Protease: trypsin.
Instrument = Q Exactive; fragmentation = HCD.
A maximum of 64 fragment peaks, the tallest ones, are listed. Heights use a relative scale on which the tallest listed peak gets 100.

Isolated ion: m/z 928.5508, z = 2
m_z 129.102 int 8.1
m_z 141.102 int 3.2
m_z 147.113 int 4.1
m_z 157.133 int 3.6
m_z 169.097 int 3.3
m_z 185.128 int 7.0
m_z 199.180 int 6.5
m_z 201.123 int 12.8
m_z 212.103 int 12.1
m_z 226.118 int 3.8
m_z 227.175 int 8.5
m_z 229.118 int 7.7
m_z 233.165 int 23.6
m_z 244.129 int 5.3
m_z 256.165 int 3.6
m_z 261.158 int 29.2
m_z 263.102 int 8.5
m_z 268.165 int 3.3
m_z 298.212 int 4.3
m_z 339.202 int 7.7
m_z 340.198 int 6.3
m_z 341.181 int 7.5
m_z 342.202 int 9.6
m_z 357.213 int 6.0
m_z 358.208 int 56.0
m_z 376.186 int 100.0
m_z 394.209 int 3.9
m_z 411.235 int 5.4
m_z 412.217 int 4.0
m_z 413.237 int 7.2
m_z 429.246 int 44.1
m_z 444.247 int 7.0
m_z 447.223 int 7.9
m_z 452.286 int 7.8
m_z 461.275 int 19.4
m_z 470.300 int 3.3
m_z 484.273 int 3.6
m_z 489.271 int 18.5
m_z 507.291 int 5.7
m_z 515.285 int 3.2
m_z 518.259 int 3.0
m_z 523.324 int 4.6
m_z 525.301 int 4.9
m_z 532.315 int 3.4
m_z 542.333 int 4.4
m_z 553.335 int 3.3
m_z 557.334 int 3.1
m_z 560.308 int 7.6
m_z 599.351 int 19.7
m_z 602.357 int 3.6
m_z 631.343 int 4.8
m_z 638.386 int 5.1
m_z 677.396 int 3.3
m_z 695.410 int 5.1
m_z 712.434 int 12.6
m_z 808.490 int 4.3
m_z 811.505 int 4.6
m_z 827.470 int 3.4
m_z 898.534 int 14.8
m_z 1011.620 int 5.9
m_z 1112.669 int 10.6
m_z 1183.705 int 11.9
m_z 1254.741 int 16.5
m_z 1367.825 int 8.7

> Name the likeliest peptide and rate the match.
LFDIIAATISVLGIAPNK
Confidence: confident

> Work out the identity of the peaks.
[(376.186, "b3"), (358.208, "y3"), (429.246, "y4"), (261.158, "b2"), (233.165, "a2"), (599.351, "y6"), (461.275, "a4"), (489.271, "b4"), (1254.741, "y13"), (898.534, "y9"), (201.123, "internal IS"), (712.434, "y7"), (212.103, "internal PN"), (1183.705, "y12"), (1112.669, "y11"), (342.202, "internal DII"), (1367.825, "y14"), (227.175, "internal II"), (263.102, "internal FD"), (129.102, "y1-H2O"), (339.202, "internal GIAP"), (229.118, "internal DI"), (341.181, "y3-NH3"), (413.237, "internal DIIA"), (185.128, "internal IA"), (199.180, "internal II-CO"), (340.198, "y3-H2O"), (357.213, "internal IAAT"), (1011.620, "y10"), (411.235, "y4-H2O"), (244.129, "y2-NH3"), (695.410, "y7-NH3"), (525.301, "y5-NH3"), (811.505, "y8"), (542.333, "y5"), (298.212, "internal IIA"), (147.113, "y1"), (412.217, "y4-NH3"), (602.357, "b5"), (157.133, "internal IA-CO"), (256.165, "internal IAA"), (827.470, "b8-H2O"), (169.097, "internal AP"), (141.102, "internal AP-CO")]

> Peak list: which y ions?
y1, y3, y4, y5, y6, y7, y8, y9, y10, y11, y12, y13 and y14.

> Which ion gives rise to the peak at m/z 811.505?
m/z 811.505 = y8; the last 8 residues (VLGIAPNK), charge 1+.

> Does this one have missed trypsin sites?
No missed cleavages.

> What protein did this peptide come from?
Ribosomal RNA large subunit methyltransferase K/L (rlmL, Q8XDB2), residues 459 to 476.